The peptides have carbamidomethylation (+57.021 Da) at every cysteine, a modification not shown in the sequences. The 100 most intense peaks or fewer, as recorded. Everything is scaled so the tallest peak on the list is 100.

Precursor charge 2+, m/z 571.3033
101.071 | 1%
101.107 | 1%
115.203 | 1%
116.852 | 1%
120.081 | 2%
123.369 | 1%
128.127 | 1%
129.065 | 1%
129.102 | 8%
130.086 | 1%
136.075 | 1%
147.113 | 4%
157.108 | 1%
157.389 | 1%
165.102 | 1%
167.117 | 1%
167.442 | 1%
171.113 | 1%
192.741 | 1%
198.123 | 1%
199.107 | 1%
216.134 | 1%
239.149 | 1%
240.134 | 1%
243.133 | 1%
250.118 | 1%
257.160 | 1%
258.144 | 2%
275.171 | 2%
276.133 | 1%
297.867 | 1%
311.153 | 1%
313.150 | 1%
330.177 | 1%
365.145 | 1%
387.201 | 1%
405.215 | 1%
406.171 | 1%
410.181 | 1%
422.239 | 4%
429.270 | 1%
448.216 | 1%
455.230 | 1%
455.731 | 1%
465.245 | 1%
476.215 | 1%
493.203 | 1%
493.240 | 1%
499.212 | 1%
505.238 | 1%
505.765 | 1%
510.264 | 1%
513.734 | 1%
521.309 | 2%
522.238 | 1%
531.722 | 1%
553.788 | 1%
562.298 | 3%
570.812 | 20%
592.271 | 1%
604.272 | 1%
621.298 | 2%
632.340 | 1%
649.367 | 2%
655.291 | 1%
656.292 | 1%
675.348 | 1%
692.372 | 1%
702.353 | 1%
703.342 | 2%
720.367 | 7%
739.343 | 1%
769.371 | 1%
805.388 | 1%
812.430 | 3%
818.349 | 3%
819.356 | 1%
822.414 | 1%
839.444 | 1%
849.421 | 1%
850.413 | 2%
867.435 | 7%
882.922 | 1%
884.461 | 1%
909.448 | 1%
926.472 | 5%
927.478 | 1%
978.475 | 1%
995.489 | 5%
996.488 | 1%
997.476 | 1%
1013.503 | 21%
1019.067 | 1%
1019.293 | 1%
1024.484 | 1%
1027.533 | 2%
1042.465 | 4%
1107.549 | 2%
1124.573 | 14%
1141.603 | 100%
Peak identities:
* 147.113 = y1 +K
* 275.171 = y2 +Q
* 422.239 = y3 +F
* 521.309 = y4 +V
* 649.367 = y5 +Q
* 812.430 = y6 +Y
* 926.472 = y7 +N
* 1013.503 = y8 +S
* 216.134 = b2 +KS
* 330.177 = b3 +N
* 493.240 = b4 +Y
* 621.298 = b5 +Q
* 311.153 = b5^2
* 720.367 = b6 +V
* 867.435 = b7 +F
* 995.489 = b8 +Q
* 129.102 = y1-H2O
* 130.086 = y1-NH3
* 257.160 = y2-H2O
* 258.144 = y2-NH3
* 405.215 = y3-NH3
* 632.340 = y5-NH3
* 909.448 = y7-NH3
* 455.230 = y7-NH3^2
* 198.123 = b2-H2O
* 199.107 = b2-NH3
* 313.150 = b3-NH3
* 476.215 = b4-NH3
* 604.272 = b5-NH3
* 702.353 = b6-H2O
* 703.342 = b6-NH3
* 849.421 = b7-H2O
* 850.413 = b7-NH3
* 978.475 = b8-NH3
* 101.107 = a1
* 465.245 = a4
* 692.372 = a6
* 839.444 = a7
* 562.298 = p-H2O^2
* 1141.603 = p
* 365.145 = internal SNY
* 406.171 = internal NYQ
* 493.203 = internal SNYQ
* 505.238 = internal NYQV
* 101.071 = immonium Q
* 120.081 = immonium F
* 136.075 = immonium Y
* 927.478 = y7 13C
* 996.488 = b8 13C
Putative peptide: KSNYQVFQK
Probability: 99%
Chemical formula: C52H80N14O15
Calculated mass: 1140.5928 Da
Precursor mass error: -0.6 ppm
Explained intensity: 76%
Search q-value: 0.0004
Source protein: Mediator of RNA polymerase II transcription subunit 27 (MED27, Q6P2C8)
Residues: 233-241
Taxon: Homo sapiens
Precursor neutral mass: 1140.592 Da

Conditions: The sample was sourced from Homo sapiens. Immunopeptidomics of the Jurkat T-cell leukemia line, in which HLA class I peptides were isolated after cell lysis with different detergents at concentrations above or below their critical micelle concentration. The data serve to test a computational pipeline that refines peptide-spectrum assignment using the HLA allele binding specificities of the cell line. No enzymatic digestion preceded the measurement of these peptides. Note that the instrument was Orbitrap Fusion Lumos.